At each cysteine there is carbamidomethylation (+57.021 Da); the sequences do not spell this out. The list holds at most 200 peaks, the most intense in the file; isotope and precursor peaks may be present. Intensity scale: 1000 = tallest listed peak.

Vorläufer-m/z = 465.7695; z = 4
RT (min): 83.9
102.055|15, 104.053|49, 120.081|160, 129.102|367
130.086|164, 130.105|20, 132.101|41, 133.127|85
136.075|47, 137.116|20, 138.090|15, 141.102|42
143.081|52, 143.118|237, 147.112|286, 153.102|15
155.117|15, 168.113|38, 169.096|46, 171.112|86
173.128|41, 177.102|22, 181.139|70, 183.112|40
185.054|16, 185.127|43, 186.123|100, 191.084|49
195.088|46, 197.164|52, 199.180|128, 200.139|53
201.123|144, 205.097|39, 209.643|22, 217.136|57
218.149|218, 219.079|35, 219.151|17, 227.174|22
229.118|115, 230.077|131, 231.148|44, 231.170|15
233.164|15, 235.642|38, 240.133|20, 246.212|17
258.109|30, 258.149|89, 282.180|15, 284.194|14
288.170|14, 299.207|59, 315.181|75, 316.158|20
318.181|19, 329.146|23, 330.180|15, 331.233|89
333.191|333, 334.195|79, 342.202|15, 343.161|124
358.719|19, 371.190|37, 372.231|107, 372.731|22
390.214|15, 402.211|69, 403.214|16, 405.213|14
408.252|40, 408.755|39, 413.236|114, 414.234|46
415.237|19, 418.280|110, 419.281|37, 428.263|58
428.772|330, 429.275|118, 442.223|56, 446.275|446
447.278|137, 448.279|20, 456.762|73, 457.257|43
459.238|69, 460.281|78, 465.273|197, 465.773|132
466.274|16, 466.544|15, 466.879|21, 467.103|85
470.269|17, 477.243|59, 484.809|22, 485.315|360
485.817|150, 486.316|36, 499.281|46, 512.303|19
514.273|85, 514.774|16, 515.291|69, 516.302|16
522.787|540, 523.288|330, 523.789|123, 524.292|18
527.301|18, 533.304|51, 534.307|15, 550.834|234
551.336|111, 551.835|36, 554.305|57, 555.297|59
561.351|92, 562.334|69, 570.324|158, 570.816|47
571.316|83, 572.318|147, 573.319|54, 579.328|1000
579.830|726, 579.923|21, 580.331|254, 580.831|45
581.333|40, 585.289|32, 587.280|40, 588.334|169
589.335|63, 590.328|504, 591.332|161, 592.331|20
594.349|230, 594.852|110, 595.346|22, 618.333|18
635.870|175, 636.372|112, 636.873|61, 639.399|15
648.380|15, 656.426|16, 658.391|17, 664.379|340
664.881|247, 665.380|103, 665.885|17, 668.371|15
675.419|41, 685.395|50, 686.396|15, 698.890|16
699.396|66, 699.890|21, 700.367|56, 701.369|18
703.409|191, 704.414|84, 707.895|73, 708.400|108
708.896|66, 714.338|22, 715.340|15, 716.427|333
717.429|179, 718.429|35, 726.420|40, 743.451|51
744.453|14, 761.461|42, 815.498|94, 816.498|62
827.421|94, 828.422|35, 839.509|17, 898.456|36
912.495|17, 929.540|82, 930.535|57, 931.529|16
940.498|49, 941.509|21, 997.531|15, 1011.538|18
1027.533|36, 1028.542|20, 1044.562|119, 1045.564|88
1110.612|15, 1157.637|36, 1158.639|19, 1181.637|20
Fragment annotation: {"147.112": "y1 +K", "218.149": "y2 +A", "331.233": "y3 +L", "588.334": "y5 +QE", "716.427": "y6 +K", "358.719": "y6(2+)", "815.498": "y7 +V", "408.252": "y7(2+)", "929.540": "y8 +N", "1044.562": "y9 +D", "522.787": "y9(2+)", "579.328": "y10(2+) +L", "635.870": "y11(2+) +L", "664.379": "y12(2+) +G", "707.895": "y13(2+) +S", "186.123": "b2 +KG", "333.191": "b3 +F", "446.275": "b4 +L", "533.304": "b5 +S", "590.328": "b6 +G", "703.409": "b7 +L", "129.102": "y1-H2O", "130.086": "y1-NH3", "200.139": "y2-H2O", "201.123": "y2-NH3", "570.324": "y5-H2O", "699.396": "y6-NH3", "456.762": "y8-NH3(2+)", "1027.533": "y9-NH3", "570.816": "y10-NH3(2+)", "698.890": "y13-H2O(2+)", "168.113": "b2-H2O", "169.096": "b2-NH3", "315.181": "b3-H2O", "428.263": "b4-H2O", "515.291": "b5-H2O", "258.149": "b5-H2O(2+)", "572.318": "b6-H2O", "685.395": "b7-H2O", "457.257": "b9-H2O(2+)", "418.280": "a4", "562.334": "a6", "675.419": "a7", "930.535": "parent(2+)", "143.118": "GL-CO internal", "171.112": "GL internal", "177.102": "GF-CO internal", "185.127": "LA internal", "199.180": "LL-CO internal", "205.097": "GF internal", "227.174": "LL internal", "229.118": "LD internal", "230.077": "DN internal", "258.109": "QE internal", "284.194": "GLL internal", "318.181": "GFL internal", "329.146": "DNV internal", "342.202": "LLD internal", "343.161": "LDN internal", "371.190": "QEL internal", "405.213": "GFLS internal", "470.269": "NVKQ internal", "102.055": "Imm-E", "120.081": "Imm-F", "130.105": "y1-H2O M+1", "219.151": "y2 M+1", "334.195": "b3 M+1", "408.755": "y7(2+) M+1", "419.281": "a4 M+1", "447.278": "b4 M+1", "448.279": "b4 M+2", "523.288": "y9(2+) M+1", "523.789": "y9(2+) M+2", "524.292": "y9(2+) M+3", "534.307": "b5 M+1", "573.319": "b6-H2O M+1", "579.830": "y10(2+) M+1", "580.331": "y10(2+) M+2", "580.831": "y10(2+) M+3", "589.335": "y5 M+1", "591.332": "b6 M+1", "592.331": "b6 M+2", "636.372": "y11(2+) M+1", "636.873": "y11(2+) M+2", "664.881": "y12(2+) M+1", "665.380": "y12(2+) M+2", "665.885": "y12(2+) M+3", "686.396": "b7-H2O M+1", "704.414": "b7 M+1", "708.400": "y13(2+) M+1", "708.896": "y13(2+) M+2", "717.429": "y6 M+1", "718.429": "y6 M+2", "816.498": "y7 M+1", "1028.542": "y9-NH3 M+1", "1045.564": "y9 M+1"}
Top candidate: KGFLSGLLDNVKQELAK
Conf.: 0.99
Molecular formula: C84H142N22O25; Precursor error: -1.5 ppm; Matched intensity: 69%; Bonds covered: 14 of 16; Protein: Mitochondrial import inner membrane translocase subunit TIM44 (TIMM44, O43615); Residues: 57-73; Order not fixed by the main ion series: K1-G2, Q13-E14

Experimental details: Organism: Homo sapiens. Sample details: extract: whole proteome; method: triplex SILAC (light/medium/heavy), basic reversed-phase fractionation, Q Exactive; silac mix: light lenalidomide 1 uM, medium lenalidomide 10 uM, heavy DMSO; fraction: 07. Digested with trypsin. Fragmentation mode: HCD.